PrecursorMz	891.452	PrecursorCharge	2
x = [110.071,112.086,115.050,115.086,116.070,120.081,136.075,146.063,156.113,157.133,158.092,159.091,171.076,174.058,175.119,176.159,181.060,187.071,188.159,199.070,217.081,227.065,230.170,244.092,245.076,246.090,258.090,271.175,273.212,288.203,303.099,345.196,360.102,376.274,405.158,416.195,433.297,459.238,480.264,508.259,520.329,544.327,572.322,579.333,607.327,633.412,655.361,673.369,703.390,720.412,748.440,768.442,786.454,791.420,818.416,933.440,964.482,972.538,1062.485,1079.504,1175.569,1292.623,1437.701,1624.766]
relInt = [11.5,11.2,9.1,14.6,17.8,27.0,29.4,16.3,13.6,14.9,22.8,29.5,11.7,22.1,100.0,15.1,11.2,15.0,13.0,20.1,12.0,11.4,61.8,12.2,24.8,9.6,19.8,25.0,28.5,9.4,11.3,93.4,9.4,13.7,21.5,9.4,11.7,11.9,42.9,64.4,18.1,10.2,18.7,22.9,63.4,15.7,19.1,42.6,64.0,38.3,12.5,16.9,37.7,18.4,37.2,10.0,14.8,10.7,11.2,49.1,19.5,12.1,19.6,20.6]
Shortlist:
- [TMT6plex]-DYVIEDDVNMAIR, very high, 99%
Modified residues: a TMT 6/10/11-plex tag on the N-terminus; Molecular formula: C74[13C]4H125N18[15N]O26S; Bond coverage: 10 of 12; Precursor neutral mass: 1780.889 Da; Residues the ladder does not order: V8-N9, M10-A11
Peak assignments:
112.086	imm R-NH3
136.075	imm Y
158.092	y1-NH3
175.119	y1
217.081	int ED-CO
227.065	int ED-H2O
230.170	intact tag
245.076	int ED
246.090	int NM
271.175	y2-NH3
288.203	y2
345.196	b1
360.102	int EDD
416.195	int VNMA
480.264	a2
508.259	b2
579.333	a3
607.327	b3
703.390	y6
720.412	b4
818.416	y7
933.440	y8
964.482	b6
1062.485	y9
1079.504	b7
1175.569	y10
1292.623	b9
1437.701	y12

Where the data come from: Sample species: Homo sapiens. Sample details: strain: KKU-100; material: biliary tract cancer cells; extract: whole proteome. The proteins underwent trypsin digestion. The instrument in this experiment was Q Exactive.